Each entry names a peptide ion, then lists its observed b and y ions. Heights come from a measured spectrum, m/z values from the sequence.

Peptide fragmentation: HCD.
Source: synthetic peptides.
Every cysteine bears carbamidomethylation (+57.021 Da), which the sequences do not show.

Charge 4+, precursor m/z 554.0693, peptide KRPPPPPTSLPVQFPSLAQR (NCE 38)
175.119 ... 26 <y1>
240.158 ... 2 <b4^2>
285.203 ... 5 <b2>
288.684 ... 8 <b5^2>
303.178 ... 3 <y2>
336.195 ... 29 <y6^2>
337.211 ... 6 <b6^2>
374.215 ... 10 <y3>
385.737 ... 3 <b7^2>
436.261 ... 2 <b8^2>
479.777 ... 17 <b9^2>
487.299 ... 11 <y4>
536.319 ... 60 <b10^2>
574.331 ... 37 <y5>
576.362 ... 5 <b5>
584.846 ... 10 <b11^2>
634.380 ... 14 <b12^2>
671.383 ... 100 <y6>
698.409 ... 8 <b13^2>
818.452 ... 26 <y7>
819.454 ... 12 <y15^2>
820.470 ... 4 <b15^2>
946.510 ... 7 <y8>
1071.631 ... 11 <b10>

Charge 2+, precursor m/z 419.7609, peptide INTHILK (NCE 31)
147.113 ... 43 <y1>
228.134 ... 20 <b2>
255.674 ... 2 <y4^2>
260.197 ... 19 <y2>
290.166 ... 1 <b5^2>
306.197 ... 4 <y5^2>
329.182 ... 3 <b3>
363.219 ... 10 <y6^2>
373.281 ... 22 <y3>
466.241 ... 75 <b4>
510.340 ... 25 <y4>
579.325 ... 38 <b5>
611.388 ... 48 <y5>
692.409 ... 4 <b6>
725.430 ... 100 <y6>

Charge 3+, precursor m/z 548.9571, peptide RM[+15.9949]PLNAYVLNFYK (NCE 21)
147.113 ... 2 <y1>
257.644 ... 6 <b4^2>
304.144 ... 5 <b2>
310.176 ... 6 <y2>
314.665 ... 15 <b5^2>
342.689 ... 4 <y5^2>
350.184 ... 46 <b6^2>
392.224 ... 11 <y6^2>
431.716 ... 22 <b7^2>
457.245 ... 5 <y3>
473.755 ... 13 <y7^2>
481.250 ... 18 <b8^2>
509.274 ... 3 <y8^2>
514.281 ... 9 <b4>
537.792 ... 4 <b9^2>
566.295 ... 1 <y9^2>
571.287 ... 29 <y4>
594.813 ... 1 <b10^2>
628.324 ... 32 <b5>
668.348 ... 4 <b11^2>
671.364 ... 2 <y11^2>
684.372 ... 100 <y5>
699.361 ... 85 <b6>
783.440 ... 93 <y6>
862.424 ... 39 <b7>
946.503 ... 31 <y7>
961.492 ... 10 <b8>
1017.540 ... 10 <y8>
1131.583 ... 4 <y9>

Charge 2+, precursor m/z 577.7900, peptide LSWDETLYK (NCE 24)
147.113 ... 6 <y1>
201.123 ... 45 <b2>
310.176 ... 8 <y2>
387.203 ... 2 <b3>
423.260 ... 3 <y3>
477.732 ... 43 <y7^2>
502.230 ... 3 <b4>
521.248 ... 11 <y8^2>
524.308 ... 5 <y4>
631.272 ... 1 <b5>
653.350 ... 11 <y5>
732.320 ... 1 <b6>
768.377 ... 41 <y6>
845.404 ... 1 <b7>
954.457 ... 100 <y7>
1008.467 ... 1 <b8>
1041.489 ... 63 <y8>

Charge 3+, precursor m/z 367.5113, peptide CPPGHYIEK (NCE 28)
147.113 ... 75 <y1>
258.091 ... 38 <b2>
275.116 ... 20 <b5^2>
276.155 ... 24 <y2>
345.184 ... 22 <y5^2>
356.647 ... 22 <b6^2>
389.239 ... 18 <y3>
412.165 ... 16 <b4>
422.222 ... 100 <y7^2>
549.224 ... 18 <b5>
552.303 ... 31 <y4>
689.362 ... 13 <y5>
746.383 ... 29 <y6>
843.436 ... 18 <y7>

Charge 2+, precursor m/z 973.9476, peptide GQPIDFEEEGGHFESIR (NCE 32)
175.119 ... 31 <y1>
186.087 ... 75 <b2>
283.140 ... 25 <b3>
288.203 ... 7 <y2>
375.235 ... 33 <y3>
396.224 ... 5 <b4>
504.278 ... 20 <y4>
516.249 ... 4 <y9^2>
580.770 ... 3 <y10^2>
645.291 ... 5 <y11^2>
651.346 ... 30 <y5>
658.320 ... 4 <b6>
718.826 ... 18 <y12^2>
776.339 ... 30 <y13^2>
787.362 ... 2 <b7>
788.405 ... 22 <y6>
832.881 ... 10 <y14^2>
845.426 ... 24 <y7>
881.408 ... 100 <y15^2>
902.448 ... 82 <y8>
916.405 ... 3 <b8>
1031.490 ... 57 <y9>
1160.533 ... 65 <y10>
1289.576 ... 50 <y11>
1436.644 ... 55 <y12>
1443.618 ... 2 <b13>
1551.671 ... 72 <y13>
1664.755 ... 10 <y14>
1761.808 ... 26 <y15>

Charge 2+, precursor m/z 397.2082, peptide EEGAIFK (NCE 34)
147.113 ... 52 <y1>
239.655 ... 1 <y4^2>
259.092 ... 1 <b2>
294.181 ... 100 <y2>
316.114 ... 1 <b3>
387.151 ... 1 <b4>
407.265 ... 23 <y3>
478.302 ... 6 <y4>
535.324 ... 38 <y5>
664.366 ... 3 <y6>

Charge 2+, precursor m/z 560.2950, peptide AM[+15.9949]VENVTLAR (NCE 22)
175.119 ... 5 <y1>
219.080 ... 61 <b2>
246.156 ... 10 <y2>
318.148 ... 24 <b3>
359.240 ... 8 <y3>
447.191 ... 11 <b4>
451.259 ... 3 <y8^2>
460.288 ... 33 <y4>
524.776 ... 15 <y9^2>
559.356 ... 11 <y5>
561.234 ... 5 <b5>
660.302 ... 14 <b6>
673.399 ... 29 <y6>
761.350 ... 2 <b7>
802.442 ... 50 <y7>
874.434 ... 4 <b8>
901.510 ... 100 <y8>
945.471 ... 2 <b9>

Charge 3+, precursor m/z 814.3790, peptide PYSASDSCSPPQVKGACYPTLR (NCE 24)
175.119 ... 6 <y1>
261.123 ... 60 <b2>
348.155 ... 34 <b3>
419.193 ... 18 <b4>
486.303 ... 9 <y4>
506.225 ... 10 <b5>
533.279 ... 12 <y9^2>
582.813 ... 4 <y10^2>
621.251 ... 17 <b6>
649.367 ... 4 <y5>
695.369 ... 6 <y12^2>
708.284 ... 3 <b7>
743.895 ... 60 <y13^2>
787.411 ... 16 <y14^2>
867.427 ... 14 <y15^2>
880.435 ... 3 <y7>
910.943 ... 39 <y16^2>
937.456 ... 24 <y8>
955.346 ... 12 <b9>
968.456 ... 26 <y17^2>
1011.972 ... 44 <y18^2>
1047.491 ... 28 <y19^2>
1065.551 ... 9 <y9>
1091.007 ... 100 <y20^2>
1164.619 ... 4 <y10>
1172.538 ... 28 <y21^2>
1277.510 ... 4 <b12>
1486.783 ... 3 <y13>

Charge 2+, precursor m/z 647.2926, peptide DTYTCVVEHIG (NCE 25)
189.123 ... 6 <y2>
217.082 ... 29 <b2>
326.182 ... 27 <y3>
380.145 ... 15 <b3>
407.200 ... 9 <y7^2>
455.225 ... 22 <y4>
457.724 ... 11 <y8^2>
481.193 ... 22 <b4>
539.255 ... 48 <y9^2>
553.235 ... 7 <b9^2>
554.293 ... 53 <y5>
589.779 ... 3 <y10^2>
641.224 ... 4 <b5>
653.362 ... 33 <y6>
740.292 ... 10 <b6>
813.392 ... 88 <y7>
914.440 ... 100 <y8>
1077.503 ... 43 <y9>
1105.462 ... 8 <b9>